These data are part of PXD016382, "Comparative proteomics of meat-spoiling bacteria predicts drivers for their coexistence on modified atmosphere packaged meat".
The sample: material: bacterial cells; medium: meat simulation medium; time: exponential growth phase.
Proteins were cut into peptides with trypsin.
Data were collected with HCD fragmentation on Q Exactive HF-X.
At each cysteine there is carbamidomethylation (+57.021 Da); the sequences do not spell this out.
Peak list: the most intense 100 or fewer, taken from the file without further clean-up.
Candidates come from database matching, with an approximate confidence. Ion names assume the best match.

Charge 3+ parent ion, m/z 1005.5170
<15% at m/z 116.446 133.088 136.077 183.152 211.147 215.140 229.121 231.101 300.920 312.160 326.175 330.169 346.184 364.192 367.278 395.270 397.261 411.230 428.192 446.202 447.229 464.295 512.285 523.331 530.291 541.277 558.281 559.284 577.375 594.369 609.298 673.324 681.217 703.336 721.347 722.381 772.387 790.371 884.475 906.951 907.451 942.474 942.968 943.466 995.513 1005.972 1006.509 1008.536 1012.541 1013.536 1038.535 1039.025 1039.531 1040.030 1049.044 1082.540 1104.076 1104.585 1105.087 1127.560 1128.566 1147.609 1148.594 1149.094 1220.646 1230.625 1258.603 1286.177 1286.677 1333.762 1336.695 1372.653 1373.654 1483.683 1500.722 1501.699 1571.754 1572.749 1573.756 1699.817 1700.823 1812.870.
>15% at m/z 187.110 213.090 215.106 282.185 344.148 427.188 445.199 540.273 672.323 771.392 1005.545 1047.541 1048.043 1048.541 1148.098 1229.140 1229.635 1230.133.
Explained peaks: 397.261 is y3 | 512.285 is y4 | 672.323 is y5 | 771.392 is y6 | 884.475 is y7 | 1012.541 is y8 | 1127.560 is y9 | 1258.603 is y10 | 1372.653 is y11 | 1500.722 is y12 | 1571.754 is y13 | 1699.817 is y14 | 1812.870 is y15 | 906.951 is y15++ | 942.474 is y16++ | 1047.541 is y18++ | 1104.076 is y19++ | 1147.609 is y20++ | 1229.140 is y21++ | 215.106 is b2 | 344.148 is b3 | 445.199 is b4 | 558.281 is b5 | 721.347 is b6 | 995.513 is y8-NH3 | 1483.683 is y12-NH3 | 1038.535 is y18-H2O++ | 1039.025 is y18-NH3++ | 427.188 is b4-H2O | 540.273 is b5-H2O | 703.336 is b6-H2O | 790.371 is b7-H2O | 187.110 is a2 | 530.291 is a5 | 183.152 is internal-IP-CO | 211.147 is internal-IP | 213.090 is internal-ET-H2O | 215.140 is internal-TL | 229.121 is internal-VE | 231.101 is internal-ET | 282.185 is internal-PLA | 312.160 is internal-VET-H2O | 330.169 is internal-VET | 346.184 is internal-LYS-H2O | 364.192 is internal-LYS | 395.270 is internal-IPLA | 523.331 is internal-PLALQ | 594.369 is internal-PLALQA | 136.077 is Y immonium | 428.192 is b4-H2O isotope | 446.202 is b4 isotope | 541.277 is b5-H2O isotope | 559.284 is b5 isotope | 673.324 is y5 isotope | 907.451 is y15++ isotope | 942.968 is y16++ isotope | 943.466 is y16++ 2nd isotope | 1013.536 is y8 isotope | 1039.531 is y18-NH3++ isotope | 1040.030 is y18-NH3++ 2nd isotope | 1048.043 is y18++ isotope | 1048.541 is y18++ 2nd isotope | 1049.044 is y18++ 3rd isotope | 1104.585 is y19++ isotope | 1105.087 is y19++ 2nd isotope | 1128.566 is y9 isotope | 1229.635 is y21++ isotope | 1230.133 is y21++ 2nd isotope | 1230.625 is y21++ 3rd isotope | 1373.654 is y11 isotope | 1572.749 is y13 isotope | 1573.756 is y13 2nd isotope | 1700.823 is y14 isotope
Best candidate: DVETLYSIPLALQAQNMDQIVCDHLK - 99%
Mods: only the fixed ones
Theoretical neutral mass: 3013.4889 Da
Mass error: +13.4 ppm
Share of listed intensity explained: 86%
Backbone bonds with an ion: 21 of 25
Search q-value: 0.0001
Species: Carnobacterium divergens
Neutral mass: 3013.529 Da